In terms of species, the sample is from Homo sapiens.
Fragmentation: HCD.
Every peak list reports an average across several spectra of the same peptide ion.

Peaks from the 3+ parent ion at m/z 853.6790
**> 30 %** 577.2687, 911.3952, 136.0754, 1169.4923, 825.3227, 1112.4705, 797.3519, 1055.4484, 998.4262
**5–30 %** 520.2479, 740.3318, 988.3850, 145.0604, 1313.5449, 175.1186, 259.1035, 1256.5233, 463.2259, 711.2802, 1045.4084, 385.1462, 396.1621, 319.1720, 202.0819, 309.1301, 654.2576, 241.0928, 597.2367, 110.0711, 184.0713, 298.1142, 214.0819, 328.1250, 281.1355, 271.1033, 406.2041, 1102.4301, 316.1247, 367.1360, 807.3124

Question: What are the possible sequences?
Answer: GGGHSGGSGGNYGGGSGSGGGSGGGYGGGSGSR
Chance of being right: 99%
Next best: n/a

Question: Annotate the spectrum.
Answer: 110.07 immonium H, 136.08 immonium Y, 145.06 int SG, 175.12 y1, 184.07 int SGG-H2O, 202.08 int SGG, 259.10 int GGSG, 281.14 a4, 309.13 b4, 316.12 int SGGN, 319.17 y3, 396.16 b5, 406.20 y4, 463.23 y5, 520.25 y6, 577.27 y7, 597.24 b8, 654.26 b9, 711.28 b10, 740.33 y8, 797.35 y9, 807.31 b11-H2O, 825.32 b11, 911.40 y11, 988.39 b12, 998.43 y12, 1045.41 b13, 1055.45 y13, 1102.43 b14, 1112.47 y14, 1169.49 y15, 1256.52 y16, 1313.54 y17

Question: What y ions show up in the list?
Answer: y1, y3, y4, y5, y6, y7, y8, y9, y11, y12, y13, y14, y15, y16 and y17.

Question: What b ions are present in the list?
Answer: b4, b5, b8, b9, b10, b11, b12, b13 and b14.